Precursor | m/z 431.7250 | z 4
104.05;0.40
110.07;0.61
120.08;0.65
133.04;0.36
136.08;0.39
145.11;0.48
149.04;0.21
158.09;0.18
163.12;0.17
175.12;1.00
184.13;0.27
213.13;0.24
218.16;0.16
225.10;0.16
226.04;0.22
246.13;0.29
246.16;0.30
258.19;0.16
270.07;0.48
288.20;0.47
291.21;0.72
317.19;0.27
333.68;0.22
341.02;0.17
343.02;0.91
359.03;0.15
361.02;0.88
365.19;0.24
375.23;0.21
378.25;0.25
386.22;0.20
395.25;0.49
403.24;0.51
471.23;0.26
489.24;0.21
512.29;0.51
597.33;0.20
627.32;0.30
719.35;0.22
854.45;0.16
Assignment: [iTRAQ4plex]-LHMAC[Carbamidomethyl]LNLDSHLR
Confidence: 99%
Modified residues: an iTRAQ 4-plex tag on the N-terminus and carbamidomethylation on C5; Formula: C70[13C]3H122N23[15N]O20S2; Precursor error: -4.1 ppm; Explained intensity: 39%; Order not fixed by the main ion series: M3-A4, C5-L6, N7-L8
Peak annotations: {"imm M": 104.05, "imm H": 110.07, "imm C(cam)": 133.04, "cleaved tag": 145.11, "y1-NH3": 158.09, "y1": 175.12, "y3^2": 213.13, "b1": 258.19, "y2": 288.20, "b2": 395.25, "y4": 512.29, "b4": 597.33, "y5": 627.32, "y7": 854.45}

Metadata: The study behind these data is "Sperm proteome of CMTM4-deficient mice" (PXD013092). The sample analysed here came from Mus musculus. The digest was prepared with trypsin. Instrument for these spectra: Q Exactive.